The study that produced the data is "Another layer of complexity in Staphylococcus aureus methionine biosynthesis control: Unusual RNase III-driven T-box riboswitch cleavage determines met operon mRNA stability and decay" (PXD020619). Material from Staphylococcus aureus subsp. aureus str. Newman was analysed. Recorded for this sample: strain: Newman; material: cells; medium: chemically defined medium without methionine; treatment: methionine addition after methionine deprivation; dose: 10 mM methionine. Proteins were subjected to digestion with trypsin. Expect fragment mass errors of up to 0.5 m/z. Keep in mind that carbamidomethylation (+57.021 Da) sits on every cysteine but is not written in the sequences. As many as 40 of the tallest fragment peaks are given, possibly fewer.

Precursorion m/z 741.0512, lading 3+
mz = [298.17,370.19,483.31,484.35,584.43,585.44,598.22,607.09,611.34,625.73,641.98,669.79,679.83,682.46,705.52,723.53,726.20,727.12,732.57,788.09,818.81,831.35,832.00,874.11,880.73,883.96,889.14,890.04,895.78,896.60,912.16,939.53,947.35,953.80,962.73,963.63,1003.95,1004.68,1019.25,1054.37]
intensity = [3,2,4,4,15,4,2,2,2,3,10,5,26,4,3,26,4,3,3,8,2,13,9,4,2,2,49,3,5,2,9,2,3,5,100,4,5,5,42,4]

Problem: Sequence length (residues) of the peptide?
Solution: Residue count: 19.

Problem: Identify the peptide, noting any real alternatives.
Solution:
1) ALIFDSEYDPYR[Label:13C(6)15N(4)]GVISSIR[Label:13C(6)15N(4)], probability 0.99

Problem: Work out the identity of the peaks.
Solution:
y_10^2	584.43
y_11^2	641.98
y_17^3	679.83
y_12^2 or y_7-H2O	723.53
y_13^2	788.09
y_14^2	831.35
y_15^2	889.14
b_8	939.53
y_16^2 or b_17^2	962.73
y_17^2 or b_18^2	1019.25
b_9	1054.37

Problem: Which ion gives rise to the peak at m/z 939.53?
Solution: The ion b_8 accounts for m/z 939.53: the first 8 residues (ALIFDSEY), charge 1+.